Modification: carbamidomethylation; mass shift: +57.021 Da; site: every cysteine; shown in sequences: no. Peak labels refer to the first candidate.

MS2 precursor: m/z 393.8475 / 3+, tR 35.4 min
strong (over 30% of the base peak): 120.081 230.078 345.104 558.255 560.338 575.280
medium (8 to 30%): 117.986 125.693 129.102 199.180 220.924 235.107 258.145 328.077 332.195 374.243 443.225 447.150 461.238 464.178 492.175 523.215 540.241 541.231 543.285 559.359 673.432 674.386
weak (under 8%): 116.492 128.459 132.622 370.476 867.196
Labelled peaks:
b3: 345.10
imm(F): 120.08
y5: 575.28
y5-NH3: 558.26
b2: 230.08
b3-NH3: 328.08
y3: 332.20
y4: 461.24
y2-NH3: 258.15
a4: 464.18
y1-H2O: 129.10
y4-H2O: 443.23
b4: 492.18
Top hit: DNDFINEGQK (0.50); else DNDFLNEGQK (0.50)
Observed mass: 1178.521 Da

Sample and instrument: The sample was sourced from Rattus norvegicus. The peptides result from digestion with trypsin. MS2 spectra: HCD, acquired on Orbitrap Exploris 480.